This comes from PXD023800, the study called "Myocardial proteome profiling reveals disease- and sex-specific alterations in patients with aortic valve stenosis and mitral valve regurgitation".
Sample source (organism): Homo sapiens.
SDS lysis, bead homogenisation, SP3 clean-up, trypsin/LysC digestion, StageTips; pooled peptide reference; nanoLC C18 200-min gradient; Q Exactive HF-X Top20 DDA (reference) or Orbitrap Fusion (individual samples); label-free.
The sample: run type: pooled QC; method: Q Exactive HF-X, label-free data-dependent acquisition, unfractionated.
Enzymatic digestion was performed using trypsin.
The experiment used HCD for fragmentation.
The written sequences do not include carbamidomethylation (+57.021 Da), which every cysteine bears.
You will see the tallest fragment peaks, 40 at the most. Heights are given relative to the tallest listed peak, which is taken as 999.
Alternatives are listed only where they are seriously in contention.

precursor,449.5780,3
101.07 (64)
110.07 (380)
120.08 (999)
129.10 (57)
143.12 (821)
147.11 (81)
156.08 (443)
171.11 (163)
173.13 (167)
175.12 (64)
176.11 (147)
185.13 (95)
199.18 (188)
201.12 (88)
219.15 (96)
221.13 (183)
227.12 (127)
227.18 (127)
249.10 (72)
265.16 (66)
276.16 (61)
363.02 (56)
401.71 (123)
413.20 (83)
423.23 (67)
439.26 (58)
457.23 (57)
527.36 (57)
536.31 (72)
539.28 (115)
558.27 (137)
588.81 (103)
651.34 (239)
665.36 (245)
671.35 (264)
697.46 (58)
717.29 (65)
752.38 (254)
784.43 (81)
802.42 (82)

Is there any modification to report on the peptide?
None to report.

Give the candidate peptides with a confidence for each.
* GIVFQHPEIVAH (prob. 99%)

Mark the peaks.
120.08 Imm-F, 143.12 a2, 156.08 y1, 110.07 Imm-H, 665.36 y6, 171.11 b2, 227.12 y2, 401.71 y7++, 539.28 y9++, 588.81 y10++, 413.20 internal-FQH, 802.42 y7, 101.07 Imm-Q, 457.23 y8-NH3++

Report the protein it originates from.
Laminin subunit alpha-2 (LAMA2, P24043), residues 1209 to 1220.

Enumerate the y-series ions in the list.
y1, y2, y6, y7, y9 and y10.

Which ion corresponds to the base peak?
You are looking at Imm-F at m/z 120.08, which corresponds to the immonium ion of phenylalanine.